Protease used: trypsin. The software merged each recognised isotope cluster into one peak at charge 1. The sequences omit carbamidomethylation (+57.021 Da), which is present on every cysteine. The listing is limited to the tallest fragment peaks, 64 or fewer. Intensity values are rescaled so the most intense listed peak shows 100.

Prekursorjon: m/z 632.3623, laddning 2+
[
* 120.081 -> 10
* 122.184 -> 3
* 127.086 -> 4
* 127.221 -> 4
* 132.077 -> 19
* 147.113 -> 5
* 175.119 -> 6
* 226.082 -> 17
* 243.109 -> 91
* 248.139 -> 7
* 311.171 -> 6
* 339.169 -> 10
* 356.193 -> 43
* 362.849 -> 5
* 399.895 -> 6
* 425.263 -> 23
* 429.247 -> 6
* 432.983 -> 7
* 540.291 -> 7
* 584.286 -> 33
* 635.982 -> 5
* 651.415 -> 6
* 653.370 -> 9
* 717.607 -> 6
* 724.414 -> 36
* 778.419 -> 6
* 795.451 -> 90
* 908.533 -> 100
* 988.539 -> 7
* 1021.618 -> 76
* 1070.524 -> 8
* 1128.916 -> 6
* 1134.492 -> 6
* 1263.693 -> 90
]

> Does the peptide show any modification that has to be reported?
None to report.

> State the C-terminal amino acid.
R, arginine.

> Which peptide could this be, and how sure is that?
NQILAAIDHLR
Match confidence: 99%

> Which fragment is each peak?
175.119,y1
425.263,y3
540.291,y4
653.370,y5
724.414,y6
795.451,y7
908.533,y8
1021.618,y9
243.109,b2
356.193,b3
778.419,y7-NH3
226.082,b2-NH3
339.169,b3-NH3

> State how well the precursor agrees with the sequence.
By calculation the m/z is 632.3620, which means an error of +0.4 ppm.

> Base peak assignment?
The signal at m/z 908.533 corresponds to y8, namely the last 8 residues (LAAIDHLR), charge 1+.

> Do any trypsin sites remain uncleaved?
Zero missed sites.

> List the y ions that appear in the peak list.
y1, y3, y4, y5, y6, y7, y8 and y9.